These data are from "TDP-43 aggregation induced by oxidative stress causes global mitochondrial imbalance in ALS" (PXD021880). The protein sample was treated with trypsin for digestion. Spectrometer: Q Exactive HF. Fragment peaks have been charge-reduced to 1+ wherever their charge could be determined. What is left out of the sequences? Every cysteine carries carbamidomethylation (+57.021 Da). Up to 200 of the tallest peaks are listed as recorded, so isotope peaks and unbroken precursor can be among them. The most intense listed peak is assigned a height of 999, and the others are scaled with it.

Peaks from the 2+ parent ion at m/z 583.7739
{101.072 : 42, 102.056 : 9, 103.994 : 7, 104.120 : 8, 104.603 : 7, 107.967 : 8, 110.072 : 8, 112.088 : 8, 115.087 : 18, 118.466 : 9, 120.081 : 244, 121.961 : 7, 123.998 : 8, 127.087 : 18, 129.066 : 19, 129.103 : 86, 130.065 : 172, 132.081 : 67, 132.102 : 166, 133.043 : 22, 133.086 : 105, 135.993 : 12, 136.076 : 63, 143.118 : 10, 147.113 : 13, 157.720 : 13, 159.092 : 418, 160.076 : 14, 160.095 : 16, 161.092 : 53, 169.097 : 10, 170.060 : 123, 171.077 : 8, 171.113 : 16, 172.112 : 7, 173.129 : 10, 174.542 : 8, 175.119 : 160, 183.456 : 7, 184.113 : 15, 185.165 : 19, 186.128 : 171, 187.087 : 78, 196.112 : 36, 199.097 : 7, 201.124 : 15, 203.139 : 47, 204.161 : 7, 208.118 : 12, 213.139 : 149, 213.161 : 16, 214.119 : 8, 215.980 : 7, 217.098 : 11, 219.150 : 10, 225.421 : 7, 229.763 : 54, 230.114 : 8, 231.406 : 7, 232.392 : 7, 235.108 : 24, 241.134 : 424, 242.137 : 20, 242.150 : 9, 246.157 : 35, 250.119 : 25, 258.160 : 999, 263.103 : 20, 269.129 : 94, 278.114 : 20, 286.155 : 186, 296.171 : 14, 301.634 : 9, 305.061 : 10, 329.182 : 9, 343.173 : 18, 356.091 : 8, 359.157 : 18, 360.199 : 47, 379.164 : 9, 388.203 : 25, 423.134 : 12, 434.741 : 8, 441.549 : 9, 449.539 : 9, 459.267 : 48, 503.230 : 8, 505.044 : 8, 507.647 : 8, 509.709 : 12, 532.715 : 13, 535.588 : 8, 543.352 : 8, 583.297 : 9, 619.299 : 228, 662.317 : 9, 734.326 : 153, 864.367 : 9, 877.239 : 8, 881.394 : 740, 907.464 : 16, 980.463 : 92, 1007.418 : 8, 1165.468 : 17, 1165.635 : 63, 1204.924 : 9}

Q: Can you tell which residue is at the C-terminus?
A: Arginine (R)

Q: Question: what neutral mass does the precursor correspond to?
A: 1165.533 Da, where the mass equals 2 times (m/z − 1.00728).

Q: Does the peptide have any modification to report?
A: None.

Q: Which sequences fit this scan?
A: WVFDCVNAR
Estimated confidence: near certain

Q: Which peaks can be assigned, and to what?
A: imm(R-NH3) at 112.088; imm(F) at 120.081; imm(C(cam)) at 133.043; imm(W) at 159.092; imm(W) M+1 at 160.095; y1 at 175.119; internal VN at 214.119; internal FD-CO at 235.108; y2 at 246.157; a2 at 258.160; internal FD at 263.103; b2 at 286.155; y3-NH3 at 343.173; y6-NH3²⁺ at 359.157; y3 at 360.199; internal FDC at 423.134; y4 at 459.267; y5 at 619.299; y6 at 734.326; y7-NH3 at 864.367; y7 at 881.394; y8 at 980.463

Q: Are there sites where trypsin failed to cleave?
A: Missed cleavages: none.

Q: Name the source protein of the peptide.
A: Pescadillo homolog (Pes1, Q9EQ61), residues 396 to 404.

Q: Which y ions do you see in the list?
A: y1, y2, y3, y4, y5, y6, y7 and y8.

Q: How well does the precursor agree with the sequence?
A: The calculated m/z equals 583.7742; accordingly, the error equals -0.5 ppm.